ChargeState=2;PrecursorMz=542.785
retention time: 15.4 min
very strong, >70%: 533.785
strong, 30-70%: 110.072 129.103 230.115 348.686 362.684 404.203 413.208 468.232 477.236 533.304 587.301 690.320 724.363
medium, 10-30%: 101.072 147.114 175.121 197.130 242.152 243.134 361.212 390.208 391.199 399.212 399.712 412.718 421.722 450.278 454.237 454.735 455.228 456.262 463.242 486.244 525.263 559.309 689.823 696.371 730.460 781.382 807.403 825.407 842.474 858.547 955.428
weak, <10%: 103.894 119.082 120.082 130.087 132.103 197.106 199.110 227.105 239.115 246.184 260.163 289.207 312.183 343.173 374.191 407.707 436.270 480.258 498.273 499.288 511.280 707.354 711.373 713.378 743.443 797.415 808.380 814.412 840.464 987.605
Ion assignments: y1+ at 132.103 | y2+ at 260.163 | y3+ at 361.212 | y4+ at 498.273 | b3+ at 343.173 | b4+ at 456.262 | b5+ at 587.301 | b6+ at 724.363 | b6++ at 362.684 | b7+ at 825.407 | b7++ at 413.208 | b8++ at 477.236 | y2-H2O+ at 242.152 | y2-NH3+ at 243.134 | y4-H2O+ at 480.258 | b2-NH3+ at 197.106 | b7-H2O+ at 807.403 | b7-NH3+ at 808.380 | b7-H2O++ at 404.203 | b8-H2O++ at 468.232 | a5+ at 559.309 | a6+ at 696.371 | a7+ at 797.415 | p-H2O++ at 533.785 | internal-TQ at 230.115 | internal-HT at 239.115 | Q immonium at 101.072 | H immonium at 110.072
Peptide: GREIMHTQL, confident, 99%
Formula: C45H77N15O14S | Calculated monoisotopic mass: 1083.5495 Da | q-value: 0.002 | Protein match: Translation initiation factor IF-3 (infC, A0A1M6F777) | Precursor neutral mass: 1083.555 Da | Specificity: one end was not made by the enzyme

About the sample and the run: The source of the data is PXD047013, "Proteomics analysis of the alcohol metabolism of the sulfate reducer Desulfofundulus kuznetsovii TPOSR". Organism(s): Desulfofundulus sp. TPOSR. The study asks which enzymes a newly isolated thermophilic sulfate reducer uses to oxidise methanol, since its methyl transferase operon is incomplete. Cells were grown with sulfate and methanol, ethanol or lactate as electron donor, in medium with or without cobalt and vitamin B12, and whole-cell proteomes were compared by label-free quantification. The sample: strain: TPOSR (DSM 110707); genome: GCF_011393055.1; material: cells; treatment: methanol (20 mM) as electron donor; time: mid-exponential phase. Proteolytic enzyme: trypsin. Recorded with HCD fragmentation (instrument: Orbitrap Exploris 480).